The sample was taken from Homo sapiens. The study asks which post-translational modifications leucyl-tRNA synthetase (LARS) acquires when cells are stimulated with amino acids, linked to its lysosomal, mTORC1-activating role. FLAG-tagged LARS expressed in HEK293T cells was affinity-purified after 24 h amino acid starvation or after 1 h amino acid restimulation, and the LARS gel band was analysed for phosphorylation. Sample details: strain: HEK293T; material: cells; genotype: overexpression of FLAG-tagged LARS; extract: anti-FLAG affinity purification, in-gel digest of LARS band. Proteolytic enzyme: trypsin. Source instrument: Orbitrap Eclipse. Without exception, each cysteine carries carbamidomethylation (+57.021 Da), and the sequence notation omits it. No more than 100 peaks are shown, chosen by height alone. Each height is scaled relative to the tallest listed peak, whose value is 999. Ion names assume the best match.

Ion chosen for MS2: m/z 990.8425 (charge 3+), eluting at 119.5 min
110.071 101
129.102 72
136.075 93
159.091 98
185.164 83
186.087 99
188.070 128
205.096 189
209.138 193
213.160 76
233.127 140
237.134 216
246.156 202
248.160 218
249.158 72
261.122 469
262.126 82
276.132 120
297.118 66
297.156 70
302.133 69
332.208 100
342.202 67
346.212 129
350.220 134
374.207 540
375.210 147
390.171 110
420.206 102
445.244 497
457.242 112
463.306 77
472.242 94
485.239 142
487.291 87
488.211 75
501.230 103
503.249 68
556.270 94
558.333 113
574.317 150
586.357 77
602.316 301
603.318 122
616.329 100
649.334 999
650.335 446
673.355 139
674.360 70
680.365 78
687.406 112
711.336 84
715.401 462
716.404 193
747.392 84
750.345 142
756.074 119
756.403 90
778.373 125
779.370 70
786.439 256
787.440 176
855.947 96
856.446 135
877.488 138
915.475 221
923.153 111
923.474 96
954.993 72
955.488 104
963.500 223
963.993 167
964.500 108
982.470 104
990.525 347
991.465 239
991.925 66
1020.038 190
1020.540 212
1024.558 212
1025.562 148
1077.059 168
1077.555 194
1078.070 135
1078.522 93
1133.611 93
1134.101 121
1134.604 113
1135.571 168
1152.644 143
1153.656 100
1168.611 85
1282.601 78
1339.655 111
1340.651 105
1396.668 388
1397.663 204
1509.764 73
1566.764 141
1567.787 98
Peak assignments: y1 +W at 205.096, y2 +A at 276.132, y3 +N at 390.171, b2 +HV at 237.134, b3 +I at 350.220, b4 +L at 463.306, b8 at 877.488, b9 +F at 1024.558, b10 +K at 1152.644, b15^2 at 855.947, b17^2 +SQ at 963.500, b18^2 +I at 1020.038, b19^2 +N at 1077.059, b20^2 +L at 1133.611, b3-H2O at 332.208, b17-NH3^2 at 954.993, b21-NH3^2 at 1168.611, b24-NH3^2 at 1339.655, a2 at 209.138, internal-PNEF at 488.211, Imm-H at 110.071, Imm-W at 159.091, b15^2 M+1 at 856.446, b17-NH3^2 M+1 at 955.488, b17^2 M+1 at 963.993, b17^2 M+2 at 964.500, b18^2 M+1 at 1020.540, b9 M+1 at 1025.562, b19^2 M+1 at 1077.555, b10 M+1 at 1153.656
Possible peptides:
1) HVILGTQQFKPNEFASQINLSVENAW (0.99)
Modifications: none
Chemical formula: C135H204N36O40
Theoretical neutral mass: 2969.5036 Da
Share of listed intensity explained: 26%
Backbone bonds with an ion: 14 of 25
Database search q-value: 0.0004
Source protein: Eukaryotic translation initiation factor 3 subunit D (EIF3D, O15371)
Organism: Homo sapiens
Precursor neutral mass: 2969.506 Da